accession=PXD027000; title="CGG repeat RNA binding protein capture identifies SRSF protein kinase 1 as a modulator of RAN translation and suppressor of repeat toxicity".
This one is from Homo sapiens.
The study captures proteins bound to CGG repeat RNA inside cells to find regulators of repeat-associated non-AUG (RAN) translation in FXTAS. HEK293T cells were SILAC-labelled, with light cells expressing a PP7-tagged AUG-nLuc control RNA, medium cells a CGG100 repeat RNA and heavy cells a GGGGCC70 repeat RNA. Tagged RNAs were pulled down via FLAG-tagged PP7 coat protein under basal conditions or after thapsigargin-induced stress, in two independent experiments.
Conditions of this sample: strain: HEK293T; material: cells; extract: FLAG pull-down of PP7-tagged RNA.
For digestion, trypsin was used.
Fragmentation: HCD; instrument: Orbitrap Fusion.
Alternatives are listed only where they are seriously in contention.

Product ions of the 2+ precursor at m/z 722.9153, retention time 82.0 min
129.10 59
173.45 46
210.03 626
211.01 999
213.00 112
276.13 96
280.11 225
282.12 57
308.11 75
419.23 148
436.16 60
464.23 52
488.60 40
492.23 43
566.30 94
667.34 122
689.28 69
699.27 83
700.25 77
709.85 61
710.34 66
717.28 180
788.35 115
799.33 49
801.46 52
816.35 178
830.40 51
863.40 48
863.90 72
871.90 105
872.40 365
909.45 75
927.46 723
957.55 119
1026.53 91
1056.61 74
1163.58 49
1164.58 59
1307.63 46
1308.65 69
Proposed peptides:
  GFALVGVGSEASSK(+4)K(+4) [50%]
Annotation: y8 (801.46), y10 +GV (957.55), y11 +V (1056.61), b3 +GFA (276.13)